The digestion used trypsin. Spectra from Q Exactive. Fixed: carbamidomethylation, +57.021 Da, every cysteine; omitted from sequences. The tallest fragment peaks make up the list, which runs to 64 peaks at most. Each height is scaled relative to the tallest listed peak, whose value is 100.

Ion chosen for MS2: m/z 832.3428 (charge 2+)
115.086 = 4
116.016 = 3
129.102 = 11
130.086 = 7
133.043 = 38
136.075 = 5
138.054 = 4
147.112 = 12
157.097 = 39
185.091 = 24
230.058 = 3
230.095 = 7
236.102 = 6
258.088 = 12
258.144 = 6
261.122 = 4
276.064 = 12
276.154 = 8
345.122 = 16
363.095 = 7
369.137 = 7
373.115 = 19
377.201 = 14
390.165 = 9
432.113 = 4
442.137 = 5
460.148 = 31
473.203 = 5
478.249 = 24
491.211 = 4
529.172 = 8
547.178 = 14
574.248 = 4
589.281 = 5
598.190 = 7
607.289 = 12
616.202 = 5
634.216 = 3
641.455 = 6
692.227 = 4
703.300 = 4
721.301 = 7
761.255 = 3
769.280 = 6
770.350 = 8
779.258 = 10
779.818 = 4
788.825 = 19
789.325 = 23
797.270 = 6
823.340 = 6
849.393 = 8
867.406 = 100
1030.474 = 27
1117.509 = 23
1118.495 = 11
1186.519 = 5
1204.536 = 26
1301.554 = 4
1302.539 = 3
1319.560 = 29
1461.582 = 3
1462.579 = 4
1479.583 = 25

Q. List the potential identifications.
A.
1) SPCDSSYPYETTEK [99%]

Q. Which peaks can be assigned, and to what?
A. y7 = 867.406, a2 = 157.097, Imm-C(cam) = 133.043, b4 = 460.148, y11 = 1319.560, y8 = 1030.474, y10 = 1204.536, y12 = 1479.583, y4 = 478.249, b2 = 185.091, y13++ isotope = 789.325, y9 = 1117.509, y13++ = 788.825, int PCD = 373.115, b3 = 345.122, y3 = 377.201, b5 = 547.178, int PC = 258.088, y5 = 607.289, int CD = 276.064, y1 = 147.112, y1-H2O = 129.102, b7-H2O = 779.258, int PYE = 390.165, y7-H2O = 849.393, b5-H2O = 529.172, y2 = 276.154, y6 = 770.350, int PC-CO = 230.095, int CDS = 363.095, int PYETTE = 721.301, y1-NH3 = 130.086, a7 = 769.280, y2-H2O = 258.144, parent-H2O++ = 823.340, b7 = 797.270, b6-H2O = 616.202, y5-H2O = 589.281, b4-H2O = 442.137, Imm-Y = 136.075, y10-H2O = 1186.519, int PYET = 491.211, int YP = 261.122, y12-NH3 = 1462.579, y13-H2O++ = 779.818, y11-H2O = 1301.554, y12-H2O = 1461.582, y11-NH3 = 1302.539, b6 = 634.216

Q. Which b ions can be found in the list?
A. b2, b3, b4, b5, b6 and b7.

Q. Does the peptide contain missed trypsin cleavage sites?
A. No missed cleavages.